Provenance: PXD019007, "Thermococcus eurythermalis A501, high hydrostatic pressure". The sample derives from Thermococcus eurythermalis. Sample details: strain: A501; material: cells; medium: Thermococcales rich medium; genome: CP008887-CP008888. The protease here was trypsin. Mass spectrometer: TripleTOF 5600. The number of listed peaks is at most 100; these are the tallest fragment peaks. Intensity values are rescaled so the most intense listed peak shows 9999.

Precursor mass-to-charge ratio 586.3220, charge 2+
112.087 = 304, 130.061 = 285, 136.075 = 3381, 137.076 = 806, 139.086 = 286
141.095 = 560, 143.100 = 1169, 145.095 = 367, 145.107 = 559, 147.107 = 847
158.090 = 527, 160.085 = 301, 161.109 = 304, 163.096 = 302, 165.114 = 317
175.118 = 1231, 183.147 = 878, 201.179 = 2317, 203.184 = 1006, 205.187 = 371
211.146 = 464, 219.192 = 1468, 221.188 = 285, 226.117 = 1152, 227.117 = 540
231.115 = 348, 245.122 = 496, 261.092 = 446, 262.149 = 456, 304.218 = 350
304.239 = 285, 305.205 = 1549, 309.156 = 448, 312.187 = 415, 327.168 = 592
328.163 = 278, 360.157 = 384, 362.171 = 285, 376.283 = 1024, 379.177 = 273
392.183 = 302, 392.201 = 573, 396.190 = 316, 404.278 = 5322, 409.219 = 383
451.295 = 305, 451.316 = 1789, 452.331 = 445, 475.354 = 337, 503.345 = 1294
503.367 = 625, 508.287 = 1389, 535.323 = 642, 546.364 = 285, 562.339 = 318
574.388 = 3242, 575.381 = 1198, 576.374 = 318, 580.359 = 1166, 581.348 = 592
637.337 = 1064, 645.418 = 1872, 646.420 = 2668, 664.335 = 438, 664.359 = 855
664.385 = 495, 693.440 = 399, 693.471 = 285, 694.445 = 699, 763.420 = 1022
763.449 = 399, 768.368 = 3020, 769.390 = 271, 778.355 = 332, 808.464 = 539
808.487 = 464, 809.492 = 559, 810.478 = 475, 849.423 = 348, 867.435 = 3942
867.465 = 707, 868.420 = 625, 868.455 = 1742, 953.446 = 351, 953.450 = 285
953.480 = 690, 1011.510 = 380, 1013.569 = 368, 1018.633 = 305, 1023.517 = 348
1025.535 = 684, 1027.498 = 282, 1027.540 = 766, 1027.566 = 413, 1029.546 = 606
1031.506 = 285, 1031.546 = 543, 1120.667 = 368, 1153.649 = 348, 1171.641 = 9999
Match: [iTRAQ8plex]-VMEVFSR [99%]
Theoretical neutral mass: 1170.6374 Da | Error: -6.8 ppm | Cleavages seen: 6 of 6 | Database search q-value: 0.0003
Matched peaks: {"R-NH3 immonium": 112.087, "y1-NH3": 158.090, "y1": 175.118, "y2-NH3": 245.122, "y2": 262.149, "internal MEV": 360.157, "a1": 376.283, "b1": 404.278, "y3": 409.219, "y4": 508.287, "b2": 535.323, "y5": 637.337, "b3": 664.359, "b4": 763.420, "y6": 768.368, "parent": 1171.641}